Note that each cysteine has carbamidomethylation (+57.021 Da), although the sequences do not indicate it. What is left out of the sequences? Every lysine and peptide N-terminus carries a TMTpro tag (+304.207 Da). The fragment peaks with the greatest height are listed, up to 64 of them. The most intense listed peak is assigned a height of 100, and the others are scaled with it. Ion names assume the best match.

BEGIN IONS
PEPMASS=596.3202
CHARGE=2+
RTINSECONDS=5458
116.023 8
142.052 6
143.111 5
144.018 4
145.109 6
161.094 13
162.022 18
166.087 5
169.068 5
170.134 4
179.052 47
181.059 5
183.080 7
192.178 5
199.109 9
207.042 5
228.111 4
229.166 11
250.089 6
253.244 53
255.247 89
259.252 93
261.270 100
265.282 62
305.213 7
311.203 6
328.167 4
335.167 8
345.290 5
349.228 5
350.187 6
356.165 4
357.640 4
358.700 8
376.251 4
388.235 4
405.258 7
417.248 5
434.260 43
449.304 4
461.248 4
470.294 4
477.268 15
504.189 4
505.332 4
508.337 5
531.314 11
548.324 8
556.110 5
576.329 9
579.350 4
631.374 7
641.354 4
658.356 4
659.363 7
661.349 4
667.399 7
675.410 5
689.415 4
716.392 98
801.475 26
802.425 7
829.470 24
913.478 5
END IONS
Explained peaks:
y1 +C 179.052
y2 +A 250.089
y6 661.349
b1 +E 434.260
b2 +P 531.314
b3 +Q 659.363
b4 +G 716.392
b5 +I 829.470
b3-H2O 641.354
a3 631.374
Peptide: EPQGIIAC
Estimated probability: 99%
Close rivals: -
Modifications: only the fixed ones; Chemical formula: C45[13C]7H87N11[15N]2O16S; Share of listed intensity explained: 26%; Backbone bonds with an ion: 7 of 7; Neutral mass: 1190.626 Da; Peptide ends: one end was not made by the enzyme

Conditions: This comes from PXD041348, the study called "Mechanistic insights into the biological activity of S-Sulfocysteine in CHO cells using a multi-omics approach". This sample is of Cricetulus griseus origin. Conditions of this sample: run type: fraction series; strain: CHO-K1 GS; material: cells; extract: tryptic peptides, high pH reversed-phase fraction; fraction: fraction 1. The digesting enzyme was trypsin. The spectra were recorded on timsTOF Pro.